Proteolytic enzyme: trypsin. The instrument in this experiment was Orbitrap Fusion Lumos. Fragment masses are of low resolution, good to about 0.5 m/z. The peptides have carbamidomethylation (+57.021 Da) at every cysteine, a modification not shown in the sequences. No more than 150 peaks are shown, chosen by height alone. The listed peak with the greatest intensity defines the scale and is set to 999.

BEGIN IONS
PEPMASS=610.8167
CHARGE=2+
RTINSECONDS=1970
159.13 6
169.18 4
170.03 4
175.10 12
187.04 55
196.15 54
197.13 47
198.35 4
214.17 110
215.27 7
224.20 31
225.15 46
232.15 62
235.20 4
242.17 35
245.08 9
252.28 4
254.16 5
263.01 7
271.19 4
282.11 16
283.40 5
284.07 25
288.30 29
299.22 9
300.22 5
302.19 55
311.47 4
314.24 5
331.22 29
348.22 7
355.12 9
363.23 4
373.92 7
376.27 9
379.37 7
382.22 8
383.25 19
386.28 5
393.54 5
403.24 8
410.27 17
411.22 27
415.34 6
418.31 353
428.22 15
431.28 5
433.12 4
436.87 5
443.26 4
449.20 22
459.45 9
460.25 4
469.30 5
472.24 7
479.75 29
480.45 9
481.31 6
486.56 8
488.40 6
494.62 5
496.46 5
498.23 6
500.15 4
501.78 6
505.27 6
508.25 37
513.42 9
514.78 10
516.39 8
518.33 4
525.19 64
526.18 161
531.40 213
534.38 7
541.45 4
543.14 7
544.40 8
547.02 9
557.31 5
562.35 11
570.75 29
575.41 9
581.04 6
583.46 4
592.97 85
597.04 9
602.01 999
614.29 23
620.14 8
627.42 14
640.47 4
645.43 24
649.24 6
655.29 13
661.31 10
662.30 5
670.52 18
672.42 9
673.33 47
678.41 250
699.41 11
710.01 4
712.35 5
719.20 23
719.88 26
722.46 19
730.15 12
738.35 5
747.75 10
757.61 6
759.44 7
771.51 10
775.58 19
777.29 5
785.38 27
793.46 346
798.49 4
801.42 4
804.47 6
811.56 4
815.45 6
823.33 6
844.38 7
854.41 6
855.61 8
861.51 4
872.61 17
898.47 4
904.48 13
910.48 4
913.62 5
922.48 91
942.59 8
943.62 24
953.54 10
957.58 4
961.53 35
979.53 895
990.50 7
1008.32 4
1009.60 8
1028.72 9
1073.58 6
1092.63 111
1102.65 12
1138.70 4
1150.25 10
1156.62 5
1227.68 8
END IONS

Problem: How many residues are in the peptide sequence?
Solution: The peptide is 11 residues long.

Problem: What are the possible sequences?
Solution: QLGEDFISVGR (prob. 99%)

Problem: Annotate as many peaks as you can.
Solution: 214.17 is a2 or y2-H2O | 224.20 is b2-H2O | 225.15 is b2-NH3 | 232.15 is y2 | 242.17 is b2 | 331.22 is y3 | 411.22 is b4-NH3 | 418.31 is y4 | 525.19 is b5-H2O | 526.18 is b5-NH3 | 531.40 is y5 | 602.01 is p-H2O++ | 673.33 is b6-NH3 | 678.41 is y6 | 785.38 is b7-H2O | 793.46 is y7 | 922.48 is y8 | 979.53 is y9 | 1092.63 is y10

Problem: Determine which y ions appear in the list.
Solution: y2, y3, y4, y5, y6, y7, y8, y9 and y10.

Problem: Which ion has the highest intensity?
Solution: m/z 602.01 is p-H2O++: the whole peptide after loss of water.

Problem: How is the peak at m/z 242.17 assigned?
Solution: The ion b2 gives the peak at m/z 242.17; it corresponds to the first 2 residues (QL), charge 1+.